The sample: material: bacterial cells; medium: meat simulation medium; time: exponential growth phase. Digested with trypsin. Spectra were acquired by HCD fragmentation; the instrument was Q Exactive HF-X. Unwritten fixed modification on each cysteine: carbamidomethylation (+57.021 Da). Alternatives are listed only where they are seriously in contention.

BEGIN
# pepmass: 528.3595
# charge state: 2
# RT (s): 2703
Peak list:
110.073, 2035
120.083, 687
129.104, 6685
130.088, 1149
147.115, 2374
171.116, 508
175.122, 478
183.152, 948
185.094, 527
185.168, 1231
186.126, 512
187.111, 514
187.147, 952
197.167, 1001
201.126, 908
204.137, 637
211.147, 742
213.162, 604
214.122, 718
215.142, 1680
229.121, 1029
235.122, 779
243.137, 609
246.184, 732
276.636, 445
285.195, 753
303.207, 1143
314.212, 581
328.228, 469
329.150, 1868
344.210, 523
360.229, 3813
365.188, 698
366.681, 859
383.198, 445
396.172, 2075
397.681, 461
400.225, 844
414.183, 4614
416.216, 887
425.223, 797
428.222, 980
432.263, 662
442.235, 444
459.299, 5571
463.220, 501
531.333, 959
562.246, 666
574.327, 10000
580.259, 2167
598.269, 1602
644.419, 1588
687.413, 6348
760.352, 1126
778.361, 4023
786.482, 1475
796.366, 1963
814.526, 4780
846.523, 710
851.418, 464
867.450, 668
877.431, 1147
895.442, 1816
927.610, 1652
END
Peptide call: KIGILVGSLR
Posterior probability: 90%
Elemental formula: C48H90N14O12
Mass error: +17.2 ppm
Cleavages seen: 6 of 9
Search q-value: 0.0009
Protein: NAD(P)H-dependent oxidoreductase (RAK27_02740, A0AAW9JMD9)
Protein positions: 4-13
Precursor neutral mass: 1054.704 Da
Stretches of unproven order: G3-I4, G7-L9
Fragment annotation: 175.122 -> y1; 432.263 -> y4; 531.333 -> y5; 644.419 -> y6; 814.526 -> y8; 927.610 -> y9
Apparently also in the isolation window: EFHPSPTVIDVGGVK (3+, m/z 527.96): 147.115 -> y1; 246.184 -> y2; 303.207 -> y3; 360.229 -> y4; 414.183 -> b3; 459.299 -> y5; 574.327 -> y6; 598.269 -> b5; 687.413 -> y7; 786.482 -> y8; 895.442 -> b8